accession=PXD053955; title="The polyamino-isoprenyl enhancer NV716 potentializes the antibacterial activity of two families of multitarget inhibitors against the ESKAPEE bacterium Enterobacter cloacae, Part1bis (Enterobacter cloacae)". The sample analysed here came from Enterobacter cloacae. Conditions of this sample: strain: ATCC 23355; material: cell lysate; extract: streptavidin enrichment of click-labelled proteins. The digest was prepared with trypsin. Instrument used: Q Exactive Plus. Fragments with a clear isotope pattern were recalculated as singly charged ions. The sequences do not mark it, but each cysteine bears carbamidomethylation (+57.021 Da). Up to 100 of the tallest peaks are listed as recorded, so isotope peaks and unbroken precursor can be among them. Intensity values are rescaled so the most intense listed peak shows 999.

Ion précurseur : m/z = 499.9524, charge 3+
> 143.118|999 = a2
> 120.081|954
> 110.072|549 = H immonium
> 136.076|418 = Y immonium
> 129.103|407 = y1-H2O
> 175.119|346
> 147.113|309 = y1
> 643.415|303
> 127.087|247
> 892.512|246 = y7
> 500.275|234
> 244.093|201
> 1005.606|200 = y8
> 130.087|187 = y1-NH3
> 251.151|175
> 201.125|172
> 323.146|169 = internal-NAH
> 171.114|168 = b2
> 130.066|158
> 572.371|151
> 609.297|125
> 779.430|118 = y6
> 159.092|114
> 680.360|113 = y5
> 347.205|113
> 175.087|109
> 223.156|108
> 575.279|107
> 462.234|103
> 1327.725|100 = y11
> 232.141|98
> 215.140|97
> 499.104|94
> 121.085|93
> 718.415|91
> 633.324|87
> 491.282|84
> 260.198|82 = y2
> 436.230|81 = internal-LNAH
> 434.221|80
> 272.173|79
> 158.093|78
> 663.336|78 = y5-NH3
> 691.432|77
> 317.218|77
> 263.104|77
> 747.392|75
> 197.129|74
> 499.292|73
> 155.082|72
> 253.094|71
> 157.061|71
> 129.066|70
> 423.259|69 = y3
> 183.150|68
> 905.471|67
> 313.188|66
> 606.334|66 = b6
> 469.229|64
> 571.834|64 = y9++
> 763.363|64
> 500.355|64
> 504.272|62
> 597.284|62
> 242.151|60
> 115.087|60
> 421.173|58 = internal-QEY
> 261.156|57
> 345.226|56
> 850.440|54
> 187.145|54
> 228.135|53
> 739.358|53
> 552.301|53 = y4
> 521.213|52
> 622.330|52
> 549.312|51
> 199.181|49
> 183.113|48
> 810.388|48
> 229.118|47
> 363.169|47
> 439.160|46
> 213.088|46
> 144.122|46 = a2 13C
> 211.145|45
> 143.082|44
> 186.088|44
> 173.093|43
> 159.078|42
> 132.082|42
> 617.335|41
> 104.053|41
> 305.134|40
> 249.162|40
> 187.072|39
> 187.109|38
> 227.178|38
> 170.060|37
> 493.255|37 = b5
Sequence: GLNAHILVQEYIK (99%)
Modified residues: none; Molecular formula: C69H112N18O19; Calculated monoisotopic mass: 1496.8351 Da; Precursor error: +0.2 ppm; Explained intensity: 39%; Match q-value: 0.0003; From protein: Probable alpha-L-glutamate ligase (rimK, A0A4V1Q6V8); Species: Enterobacter cloacae